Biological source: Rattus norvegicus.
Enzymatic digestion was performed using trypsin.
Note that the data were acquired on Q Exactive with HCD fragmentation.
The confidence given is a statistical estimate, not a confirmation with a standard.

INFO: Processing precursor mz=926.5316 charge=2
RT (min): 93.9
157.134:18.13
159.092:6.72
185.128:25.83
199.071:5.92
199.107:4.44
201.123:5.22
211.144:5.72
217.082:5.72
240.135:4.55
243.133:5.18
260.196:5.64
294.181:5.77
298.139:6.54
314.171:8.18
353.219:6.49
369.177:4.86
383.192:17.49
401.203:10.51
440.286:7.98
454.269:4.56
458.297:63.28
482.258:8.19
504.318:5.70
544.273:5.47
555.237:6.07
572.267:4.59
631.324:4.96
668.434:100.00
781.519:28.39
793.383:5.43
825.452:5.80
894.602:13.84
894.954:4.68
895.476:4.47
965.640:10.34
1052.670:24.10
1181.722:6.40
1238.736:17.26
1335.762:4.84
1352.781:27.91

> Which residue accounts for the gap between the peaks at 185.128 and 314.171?
Spacing 129.043 -> glutamate (E), residue mass 129.043.

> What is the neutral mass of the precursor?
By the relation M = (m/z − 1.00728) × 2, M is 1851.049 Da.

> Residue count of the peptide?
Residue count: 18.

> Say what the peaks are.
a2+ 157.134, b2+ 185.128, ES-H2O internal 199.071, PT internal 199.107, IP internal 211.144, ES internal 217.082, LE internal 243.133, y2+ 260.196, b3+ 314.171, b4-H2O+ 383.192, b4+ 401.203, y4-H2O+ 440.286, y4+ 458.297, b5-H2O+ 482.258, y6+ 668.434, y7+ 781.519, y16-H2O++ 825.452, y8+ 894.602, y9+ 965.640, y10+ 1052.670, y11+ 1181.722, y12+ 1238.736, y13-NH3+ 1335.762, y13+ 1352.781

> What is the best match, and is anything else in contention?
{"ALESVNGESAIIPLPTIK": "fairly confident, 90%"}

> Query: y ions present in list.
y2, y4, y6, y7, y8, y9, y10, y11, y12 and y13.